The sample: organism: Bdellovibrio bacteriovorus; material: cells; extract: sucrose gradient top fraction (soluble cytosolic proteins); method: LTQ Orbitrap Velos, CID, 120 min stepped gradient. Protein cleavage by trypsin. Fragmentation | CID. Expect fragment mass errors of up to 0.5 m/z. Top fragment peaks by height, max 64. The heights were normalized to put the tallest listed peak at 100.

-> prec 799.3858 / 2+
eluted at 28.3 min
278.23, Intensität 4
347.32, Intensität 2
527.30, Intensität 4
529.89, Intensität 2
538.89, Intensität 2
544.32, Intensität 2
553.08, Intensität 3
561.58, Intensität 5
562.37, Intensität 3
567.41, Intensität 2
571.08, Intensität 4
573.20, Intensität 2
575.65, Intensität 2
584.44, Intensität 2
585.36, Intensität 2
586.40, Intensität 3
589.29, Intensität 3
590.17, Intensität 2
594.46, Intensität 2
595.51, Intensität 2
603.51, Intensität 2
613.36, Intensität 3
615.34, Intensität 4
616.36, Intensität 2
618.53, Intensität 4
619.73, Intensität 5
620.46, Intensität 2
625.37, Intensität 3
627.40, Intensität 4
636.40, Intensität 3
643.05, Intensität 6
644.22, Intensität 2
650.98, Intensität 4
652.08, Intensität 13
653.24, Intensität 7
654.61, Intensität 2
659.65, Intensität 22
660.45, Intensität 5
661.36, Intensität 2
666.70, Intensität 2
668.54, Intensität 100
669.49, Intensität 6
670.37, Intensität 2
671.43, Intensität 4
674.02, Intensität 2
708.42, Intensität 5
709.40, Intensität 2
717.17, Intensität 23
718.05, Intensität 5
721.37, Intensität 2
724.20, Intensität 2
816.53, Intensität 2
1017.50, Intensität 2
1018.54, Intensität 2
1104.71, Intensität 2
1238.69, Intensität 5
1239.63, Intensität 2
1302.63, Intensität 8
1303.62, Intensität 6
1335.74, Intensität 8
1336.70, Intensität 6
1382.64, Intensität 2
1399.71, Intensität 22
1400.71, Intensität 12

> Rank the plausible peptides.
TPPPTSSNHGM(+15.99)QSLK
Confidence in the match: 99%

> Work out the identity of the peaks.
278.23 [b3-H2O] | 347.32 [y3] | 603.51 [y11²⁺] | 652.08 [y12²⁺] | 668.54 [b7] | 669.49 [b7 iso1] | 1104.71 [y10] | 1302.63 [y12] | 1303.62 [y12 iso1] | 1382.64 [y13-NH3] | 1399.71 [y13] | 1400.71 [y13 iso1]

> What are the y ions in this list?
y3, y10, y11, y12 and y13.

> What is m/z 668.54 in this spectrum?
The peak at m/z 668.54 belongs to b7, i.e. the first 7 residues (TPPPTSS), charge 1+.